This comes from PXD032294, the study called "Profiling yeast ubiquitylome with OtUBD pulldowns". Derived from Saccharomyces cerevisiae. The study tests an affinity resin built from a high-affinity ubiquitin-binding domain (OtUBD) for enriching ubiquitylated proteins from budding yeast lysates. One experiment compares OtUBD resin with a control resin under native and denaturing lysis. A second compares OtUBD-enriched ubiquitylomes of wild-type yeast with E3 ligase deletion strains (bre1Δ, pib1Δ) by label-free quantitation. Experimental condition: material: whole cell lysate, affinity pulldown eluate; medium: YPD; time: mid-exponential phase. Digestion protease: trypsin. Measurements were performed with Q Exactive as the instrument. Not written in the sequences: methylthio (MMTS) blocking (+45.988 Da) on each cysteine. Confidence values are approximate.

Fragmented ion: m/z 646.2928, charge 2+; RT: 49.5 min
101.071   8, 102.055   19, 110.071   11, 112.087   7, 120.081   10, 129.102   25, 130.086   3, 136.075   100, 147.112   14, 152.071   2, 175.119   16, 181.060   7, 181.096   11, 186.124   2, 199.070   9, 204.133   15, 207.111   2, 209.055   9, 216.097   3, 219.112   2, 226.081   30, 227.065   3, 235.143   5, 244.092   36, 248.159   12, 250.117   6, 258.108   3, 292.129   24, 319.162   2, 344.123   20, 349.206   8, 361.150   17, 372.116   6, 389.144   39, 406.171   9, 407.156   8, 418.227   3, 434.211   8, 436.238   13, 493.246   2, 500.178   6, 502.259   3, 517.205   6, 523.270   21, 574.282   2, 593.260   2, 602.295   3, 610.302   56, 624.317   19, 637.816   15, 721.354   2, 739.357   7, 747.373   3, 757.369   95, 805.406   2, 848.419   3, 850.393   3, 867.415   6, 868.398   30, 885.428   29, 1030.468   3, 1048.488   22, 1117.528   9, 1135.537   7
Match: ENYQFSSSTTK
Estimated confidence: confident
Other possibilities: none in contention
Explained intensity: 73% | Bond coverage: 9 of 10 | Neutral mass: 1290.571 Da | Order not fixed by the main ion series: E1-N2
What each peak is:
m/z 101.071: Imm-Q
m/z 102.055: a1
m/z 120.081: Imm-F
m/z 129.102: y1-H2O
m/z 130.086: y1-NH3
m/z 136.075: Imm-Y
m/z 147.112: y1
m/z 216.097: a2
m/z 226.081: b2-H2O
m/z 227.065: b2-NH3
m/z 244.092: b2
m/z 248.159: y2
m/z 292.129: int(YQ)
m/z 349.206: y3
m/z 389.144: b3-H2O
m/z 406.171: int(NYQ)
m/z 407.156: b3
m/z 418.227: y4-H2O
m/z 434.211: y8-H2O++
m/z 436.238: y4
m/z 517.205: b4-H2O
m/z 523.270: y5
m/z 610.302: y6
m/z 739.357: y7-H2O
m/z 757.369: y7
m/z 867.415: y8-H2O
m/z 868.398: y8-NH3
m/z 885.428: y8
m/z 1048.488: y9